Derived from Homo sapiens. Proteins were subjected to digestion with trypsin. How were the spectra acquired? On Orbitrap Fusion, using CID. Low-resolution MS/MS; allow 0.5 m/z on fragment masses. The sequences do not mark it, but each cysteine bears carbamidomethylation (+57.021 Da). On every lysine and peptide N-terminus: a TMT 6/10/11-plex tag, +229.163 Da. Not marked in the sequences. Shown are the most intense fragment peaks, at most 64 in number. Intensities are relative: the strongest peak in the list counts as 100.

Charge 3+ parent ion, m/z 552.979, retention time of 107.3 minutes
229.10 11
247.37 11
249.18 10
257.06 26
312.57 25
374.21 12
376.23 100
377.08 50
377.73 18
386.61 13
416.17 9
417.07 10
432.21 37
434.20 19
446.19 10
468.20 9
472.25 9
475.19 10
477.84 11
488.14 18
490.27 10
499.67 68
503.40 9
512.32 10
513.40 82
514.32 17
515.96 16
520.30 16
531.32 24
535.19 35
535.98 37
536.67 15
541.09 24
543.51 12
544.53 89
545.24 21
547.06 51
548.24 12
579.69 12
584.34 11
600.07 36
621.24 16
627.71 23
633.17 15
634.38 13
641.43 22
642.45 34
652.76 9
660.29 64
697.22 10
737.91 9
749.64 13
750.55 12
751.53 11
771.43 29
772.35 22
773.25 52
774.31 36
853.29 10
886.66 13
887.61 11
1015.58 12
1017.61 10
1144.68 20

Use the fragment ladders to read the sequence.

Neutral mass 1655.915 Da (precursor m/z 552.979, 3+).

y series from the C-terminal end, starting value H2O + H+ (19.018):
y1 376.23: +357.21 = K(+229.16)
y2 513.40: +137.17 = H
y3 642.45: +129.05 = E
y4 771.43: +128.98 = E
Remainder from the last y ion to MH+: 885.49 = a gap (residues unknown)

Stepping through the b ions from the N-terminus, beginning from a proton (1.007):
b2 432.21: +431.20 = perhaps A + M, or D + S, or T + T, after taking off the terminal +229.16 (order unknown)
b3 545.24: +113.03 = L/I
b4 660.29: +115.05 = D
b5 773.25: +112.96 = L/I
b6 886.66: +113.41 = L/I
b7 1015.58: +128.92 = E
b8 1144.68: +129.10 = E
Beyond the last b ion, up to the whole peptide (MH+, less water): 494.23 = perhaps H + K(+229.16) (order unknown)

What the steps support is [gap 431.20]LDLLEEHK; they leave the rest open. Each L may be isoleucine.

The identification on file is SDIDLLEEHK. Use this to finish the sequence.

Gap 431.20 -> (+229.16)-SD (431.222)
The whole peptide comes to 1655.914 Da, against 1655.915 measured.

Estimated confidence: 0.99
Peak identities:
m/z 376.23: y1
m/z 513.40: y2
m/z 499.67: y6^2
m/z 660.29: b4
m/z 773.25: b5
m/z 547.06: precursor-H2O^3
m/z 432.21: b2
m/z 642.45: y3
m/z 771.43: y4
m/z 641.43: b9^2
m/z 545.24: b3
m/z 1144.68: b8
m/z 514.32: y2 iso1
m/z 886.66: b6
m/z 1015.58: b7